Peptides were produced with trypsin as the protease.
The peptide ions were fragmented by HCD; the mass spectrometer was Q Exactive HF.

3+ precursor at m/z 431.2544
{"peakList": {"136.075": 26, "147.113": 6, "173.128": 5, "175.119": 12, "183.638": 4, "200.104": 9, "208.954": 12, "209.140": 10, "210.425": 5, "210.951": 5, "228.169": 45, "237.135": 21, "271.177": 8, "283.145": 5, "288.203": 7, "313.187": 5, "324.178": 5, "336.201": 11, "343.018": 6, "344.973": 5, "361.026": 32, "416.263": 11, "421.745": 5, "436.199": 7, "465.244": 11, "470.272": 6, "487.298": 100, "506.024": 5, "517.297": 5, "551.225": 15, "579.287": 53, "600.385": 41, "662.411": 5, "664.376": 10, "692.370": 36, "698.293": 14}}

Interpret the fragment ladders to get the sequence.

The precursor is at m/z 431.2544, its charge is 3+, and its neutral mass is 1290.741 Da.

For the y series, read from the C-terminus and start from water plus a proton (19.018):
y1 175.119: +156.101 = R
y2 288.203: +113.084 = L/I
y3 416.263: +128.060 = Q
y4 487.298: +71.035 = A
y5 600.385: +113.087 = L/I
Delta mass, final y ion to intact peptide (MH+): 691.36 = a stretch of undetermined residues

Reading the b ions from the N-terminus, with a proton (1.007) as the start:
b2 237.135: +236.128 = a gap that could be H + V
b3 336.201: +99.066 = V
b4 465.244: +129.043 = E
b5 579.287: +114.043 = N
b6 692.370: +113.083 = L/I

Sequence with mass gaps: [236.128]VENLLAQLR. L is written for L/I.

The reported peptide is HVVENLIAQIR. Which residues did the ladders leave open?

- HV: calculated 236.127, observed 236.128
Calculated mass 1290.741 Da; observed 1290.741 Da.

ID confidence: 99%
Identified fragments: 487.298 is y4; 579.287 is b5; 600.385 is y5; 692.370 is b6; 237.135 is b2; 175.119 is y1; 465.244 is b4; 336.201 is b3; 416.263 is y3; 209.140 is a2; 664.376 is a6; 200.104 is internal AQ; 271.177 is y2-NH3; 288.203 is y2; 470.272 is y4-NH3; 313.187 is internal IAQ